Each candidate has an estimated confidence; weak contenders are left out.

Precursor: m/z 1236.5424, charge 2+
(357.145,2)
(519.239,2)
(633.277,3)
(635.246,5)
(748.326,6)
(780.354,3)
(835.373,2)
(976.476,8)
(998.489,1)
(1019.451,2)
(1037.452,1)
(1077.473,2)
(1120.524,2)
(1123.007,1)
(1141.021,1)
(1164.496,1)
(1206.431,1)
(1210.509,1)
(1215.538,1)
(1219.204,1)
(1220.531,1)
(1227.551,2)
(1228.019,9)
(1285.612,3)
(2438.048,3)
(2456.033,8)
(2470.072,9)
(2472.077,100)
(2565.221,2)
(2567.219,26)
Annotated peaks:
y(4): 519.239
y(5): 633.277
y(6): 780.354
y(8): 976.476
y(10): 1120.524
b(5): 635.246
b(6): 748.326
b(7): 835.373
b(9): 1037.452
b(9)-H2O: 1019.451
b(10)-NH3: 1077.473
precursor-H2O++: 1227.551
precursor-NH3++: 1228.019
precursor: 2472.077
Peptide matches: {"[+26.0157]-AMQYDLSTTGGNSGSPVFNEKNE": "35%"}

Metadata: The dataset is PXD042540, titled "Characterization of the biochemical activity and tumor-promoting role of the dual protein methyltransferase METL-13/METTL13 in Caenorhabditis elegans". Origin (species): Caenorhabditis elegans. Proteins were subjected to digestion with Glu-C.